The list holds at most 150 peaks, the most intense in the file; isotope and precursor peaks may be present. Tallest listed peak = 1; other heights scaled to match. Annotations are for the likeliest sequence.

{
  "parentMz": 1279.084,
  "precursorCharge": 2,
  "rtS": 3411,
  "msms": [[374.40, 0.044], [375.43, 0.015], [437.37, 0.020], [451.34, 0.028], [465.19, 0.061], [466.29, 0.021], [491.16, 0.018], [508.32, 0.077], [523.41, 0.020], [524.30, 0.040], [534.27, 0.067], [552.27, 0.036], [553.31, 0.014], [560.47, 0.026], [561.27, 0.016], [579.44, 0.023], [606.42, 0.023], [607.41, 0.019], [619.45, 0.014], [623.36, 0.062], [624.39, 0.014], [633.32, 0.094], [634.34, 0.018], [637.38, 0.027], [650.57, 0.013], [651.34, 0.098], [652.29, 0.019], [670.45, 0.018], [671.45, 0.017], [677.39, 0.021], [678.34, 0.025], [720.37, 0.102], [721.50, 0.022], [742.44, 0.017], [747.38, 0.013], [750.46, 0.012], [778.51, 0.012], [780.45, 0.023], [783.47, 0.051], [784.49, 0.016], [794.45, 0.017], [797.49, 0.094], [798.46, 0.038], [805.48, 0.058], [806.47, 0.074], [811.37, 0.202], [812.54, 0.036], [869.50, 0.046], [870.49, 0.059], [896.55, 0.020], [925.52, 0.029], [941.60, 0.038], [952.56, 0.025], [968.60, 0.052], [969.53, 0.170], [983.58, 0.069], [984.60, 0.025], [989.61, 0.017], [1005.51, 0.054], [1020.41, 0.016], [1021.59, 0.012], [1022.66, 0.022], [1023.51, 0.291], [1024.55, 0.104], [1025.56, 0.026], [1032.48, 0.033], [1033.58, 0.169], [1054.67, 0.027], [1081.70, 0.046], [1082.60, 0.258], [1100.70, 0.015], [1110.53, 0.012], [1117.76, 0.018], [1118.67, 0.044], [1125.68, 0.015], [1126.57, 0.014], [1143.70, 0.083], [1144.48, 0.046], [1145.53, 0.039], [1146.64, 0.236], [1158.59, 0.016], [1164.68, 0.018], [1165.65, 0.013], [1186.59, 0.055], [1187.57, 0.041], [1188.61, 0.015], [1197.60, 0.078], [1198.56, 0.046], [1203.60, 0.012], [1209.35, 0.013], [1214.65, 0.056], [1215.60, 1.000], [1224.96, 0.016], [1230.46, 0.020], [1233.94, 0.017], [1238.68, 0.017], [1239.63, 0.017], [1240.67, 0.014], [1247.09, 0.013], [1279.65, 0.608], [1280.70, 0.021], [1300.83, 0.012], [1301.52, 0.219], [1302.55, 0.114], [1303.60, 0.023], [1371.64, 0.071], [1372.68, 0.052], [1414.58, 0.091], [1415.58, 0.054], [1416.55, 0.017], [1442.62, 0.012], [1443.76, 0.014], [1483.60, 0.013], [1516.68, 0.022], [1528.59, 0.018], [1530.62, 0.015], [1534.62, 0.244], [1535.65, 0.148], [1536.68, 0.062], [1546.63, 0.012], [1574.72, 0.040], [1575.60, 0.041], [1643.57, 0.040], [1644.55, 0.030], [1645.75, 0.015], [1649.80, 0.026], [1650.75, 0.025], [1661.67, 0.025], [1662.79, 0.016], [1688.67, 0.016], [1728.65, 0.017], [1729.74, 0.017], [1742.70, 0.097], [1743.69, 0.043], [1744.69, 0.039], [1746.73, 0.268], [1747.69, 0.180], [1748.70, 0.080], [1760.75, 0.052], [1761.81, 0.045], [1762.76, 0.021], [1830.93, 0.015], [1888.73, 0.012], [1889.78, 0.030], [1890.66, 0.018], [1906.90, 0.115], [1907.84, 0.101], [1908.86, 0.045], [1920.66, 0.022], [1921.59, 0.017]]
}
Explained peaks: y1 451.34; b1 465.19; b1 M+1 466.29; y2 508.32; a2 524.30; b2-H2O 534.27; b2 552.27; b2 M+1 553.31; a3 623.36; b3-H2O 633.32; b3-H2O M+1 634.34; y3 637.38; b3 651.34; b3 M+1 652.29; y4-NH3 780.45; a4 783.47; y4 797.49; y4 M+1 798.46; b4 811.37; b4 M+1 812.54; y5 896.55; y6 983.58; y6 M+1 984.60; b6-H2O 1005.51; b6 1023.51; b6 M+1 1024.55; y7 1143.70; b7 1186.59; b7 M+1 1187.57; b8 1301.52; b8 M+1 1302.55; y9 1371.64; y9 M+1 1372.68; b9 1414.58; b9 M+1 1415.58; y10-H2O 1516.68; y10 1534.62; y10 M+1 1535.65; b10 1574.72; b10 M+1 1575.60; b11-H2O 1643.57; b11-H2O M+1 1644.55; y11 1649.80; y11 M+1 1650.75; b11 1661.67; b11 M+1 1662.79; b12-H2O 1742.70; b12-H2O M+1 1743.69; y12 1746.73; y12 M+1 1747.69; b12 1760.75; b12 M+1 1761.81; y13-NH3 1889.78; y13-NH3 M+1 1890.66; y13 1906.90; y13 M+1 1907.84; b13 1920.66; b13 M+1 1921.59
Likeliest peptide: [iTRAQ8plex]-C[Carbamidomethyl]SVC[Carbamidomethyl]PDYDLC[Carbamidomethyl]SVC[Carbamidomethyl]EGK[iTRAQ8plex] (prob. 0.99)
Modifications: an iTRAQ 8-plex tag on the N-terminus, carbamidomethylation on C1, carbamidomethylation on C4, carbamidomethylation on C10, carbamidomethylation on C13 and an iTRAQ 8-plex tag on K16
Molecular formula: C91[13C]14H169N27[15N]2O36S4
Intensity explained: 47%
Protein match: Sequestosome-1 (Sqstm1, O08623)
Measured neutral mass: 2556.153 Da

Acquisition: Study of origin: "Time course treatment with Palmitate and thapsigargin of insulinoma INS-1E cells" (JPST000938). The sample comes from Rattus rattus. Recorded for this sample: material: INS-1E insulinoma cells; strain: INS-1E. The protease here was trypsin. Recorded with CID fragmentation (instrument: LTQ Orbitrap Velos). Fragment m/z values are accurate only to about 0.5.